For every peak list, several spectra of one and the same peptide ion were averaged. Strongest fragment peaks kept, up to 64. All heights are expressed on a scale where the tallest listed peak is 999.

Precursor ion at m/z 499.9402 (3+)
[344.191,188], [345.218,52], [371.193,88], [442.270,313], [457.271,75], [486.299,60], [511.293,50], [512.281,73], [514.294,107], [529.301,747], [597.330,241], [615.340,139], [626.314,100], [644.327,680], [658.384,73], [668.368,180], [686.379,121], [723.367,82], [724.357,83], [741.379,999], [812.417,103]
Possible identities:
  PVFLGTAAPDSPLGR [0.99]
Modified residues: none
Formula: C68H108N18O20
Theoretical neutral mass: 1496.7987 Da
Explained intensity: 100%
Cleavages seen: 10 of 14
Stretches of unproven order: P1-F3, L13-R15
Peak identities: 344.191: b3, 345.218: y3, 371.193: y7++, 442.270: y4, 457.271: b4, 486.299: a5, 511.293: y5-H2O, 512.281: y5-NH3, 514.294: b5, 529.301: y5, 597.330: b6-H2O, 615.340: b6, 626.314: y6-H2O, 644.327: y6, 658.384: a7, 668.368: b7-H2O, 686.379: b7, 723.367: y7-H2O, 724.357: y7-NH3, 741.379: y7, 812.417: y8

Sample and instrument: Sample from Zea mays. How were the ions fragmented? By CID.